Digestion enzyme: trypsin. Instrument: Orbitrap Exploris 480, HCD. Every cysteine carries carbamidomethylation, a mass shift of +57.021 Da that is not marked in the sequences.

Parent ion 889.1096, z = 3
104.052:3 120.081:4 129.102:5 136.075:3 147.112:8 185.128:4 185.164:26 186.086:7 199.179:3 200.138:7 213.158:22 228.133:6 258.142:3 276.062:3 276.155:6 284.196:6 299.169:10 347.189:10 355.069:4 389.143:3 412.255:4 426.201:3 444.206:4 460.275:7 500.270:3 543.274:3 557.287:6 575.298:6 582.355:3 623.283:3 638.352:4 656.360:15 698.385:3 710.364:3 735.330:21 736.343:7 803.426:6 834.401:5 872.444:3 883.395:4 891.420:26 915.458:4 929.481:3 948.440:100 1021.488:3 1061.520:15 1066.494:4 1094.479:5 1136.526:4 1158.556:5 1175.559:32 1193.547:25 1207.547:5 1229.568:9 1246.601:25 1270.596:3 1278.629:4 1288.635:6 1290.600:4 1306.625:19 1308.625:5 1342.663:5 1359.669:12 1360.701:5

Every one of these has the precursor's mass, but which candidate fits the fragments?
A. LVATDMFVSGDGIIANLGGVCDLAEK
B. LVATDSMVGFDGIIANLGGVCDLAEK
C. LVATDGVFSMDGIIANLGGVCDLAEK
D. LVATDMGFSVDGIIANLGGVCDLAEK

C, LVATDGVFSMDGIIANLGGVCDLAEK.

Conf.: almost certain, 99%
Fragment ions: 104.052 immonium M; 120.081 immonium F; 129.102 y1-H2O; 147.112 y1; 185.128 internal-IA; 185.164 a2; 186.086 internal-AN; 200.138 internal-NL-CO; 213.158 b2; 228.133 internal-NL; 258.142 y2-H2O; 276.062 internal-CD; 276.155 y2; 284.196 b3; 299.169 internal-IAN; 347.189 y3; 412.255 internal-IIAN; 460.275 y4; 500.270 b5; 557.287 b6; 575.298 y5; 638.352 b7-H2O; 656.360 b7; 735.330 y6; 803.426 b8; 834.401 y7; 872.444 b9-H2O; 891.420 y8; 948.440 y9; 1021.488 b10; 1061.520 y10; 1136.526 b11; 1158.556 y11-NH3; 1175.559 y11; 1193.547 b12; 1229.568 y12-NH3; 1246.601 y12; 1278.629 a13; 1288.635 b13-H2O; 1306.625 b13; 1342.663 y13-NH3; 1359.669 y13